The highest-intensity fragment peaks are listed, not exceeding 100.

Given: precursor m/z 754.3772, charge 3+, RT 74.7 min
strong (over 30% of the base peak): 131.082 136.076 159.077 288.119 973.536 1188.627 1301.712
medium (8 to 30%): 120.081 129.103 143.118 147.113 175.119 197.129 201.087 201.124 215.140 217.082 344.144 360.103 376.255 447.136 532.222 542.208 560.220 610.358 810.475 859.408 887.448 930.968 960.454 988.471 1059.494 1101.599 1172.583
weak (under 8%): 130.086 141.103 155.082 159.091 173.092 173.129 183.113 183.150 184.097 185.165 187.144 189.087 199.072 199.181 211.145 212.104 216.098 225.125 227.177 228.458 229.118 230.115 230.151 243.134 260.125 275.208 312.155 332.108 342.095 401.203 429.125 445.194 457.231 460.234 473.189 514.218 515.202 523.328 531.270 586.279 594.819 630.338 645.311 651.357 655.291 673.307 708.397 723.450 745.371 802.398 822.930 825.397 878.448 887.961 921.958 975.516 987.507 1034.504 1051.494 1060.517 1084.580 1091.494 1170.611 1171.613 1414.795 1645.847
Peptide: SAELSEDDLLSQYSLSFTKK [0.99]
Modifications: none | Elemental formula: C99H157N23O37 | Calculated mass: 2260.1111 Da | Share of listed intensity explained: 74% | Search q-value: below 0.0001 | Protein: Exonuclease 1 (EXO1, Q9UQ84) | Species: Homo sapiens
Peak annotations:
120.081: F immonium
129.103: y1-H2O
130.086: y1-NH3
131.082: a2
136.076: Y immonium
147.113: y1
159.077: b2
173.092: int AE-CO
173.129: int LS-CO
183.113: int LS-H2O
189.087: int SE-CO
199.072: int SE-H2O
199.181: int LL-CO
201.087: int AE
201.124: int LS
215.140: int EL-CO
216.098: int SQ
217.082: int SE
225.125: int EL-H2O
227.177: int LL
229.118: int DL
230.151: int TK
243.134: int EL
260.125: a3
275.208: y2
288.119: b3
332.108: int SED
342.095: int EDD-H2O
344.144: int DDL
360.103: int EDD
376.255: y3
401.203: b4
445.194: int LSED
447.136: int SEDD
457.231: int DDLL
473.189: int EDDL
523.328: y4
594.819: y10^2
610.358: y5
651.357: y11^2
723.450: y6
810.475: y7
822.930: y14^2
878.448: y15-H2O^2
887.448: y15^2
921.958: y16-H2O^2
930.968: y16^2
973.536: y8
987.507: y17^2
1084.580: y9-NH3
1101.599: y9
1170.611: y10-H2O
1171.613: y10-NH3
1188.627: y10
1301.712: y11
1414.795: y12

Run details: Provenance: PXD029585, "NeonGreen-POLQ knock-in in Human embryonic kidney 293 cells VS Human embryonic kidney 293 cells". The sample under study is from Homo sapiens. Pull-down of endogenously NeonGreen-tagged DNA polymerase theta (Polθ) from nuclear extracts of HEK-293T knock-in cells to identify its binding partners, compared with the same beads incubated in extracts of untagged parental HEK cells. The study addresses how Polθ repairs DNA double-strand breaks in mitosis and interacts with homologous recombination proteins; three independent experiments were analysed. Nuclear extracts (5 mg) immunoprecipitated with mNeonGreen-Trap magnetic agarose beads, on-bead trypsin/LysC digestion, C18 StageTip desalting; label-free nanoLC-MS/MS on Orbitrap Exploris 480. Sample details: strain: HEK-293T; material: nuclear extract; extract: mNeonGreen-Trap immunoprecipitation. Proteins were subjected to digestion with trypsin. MS2 spectra: HCD, acquired on Orbitrap Exploris 480.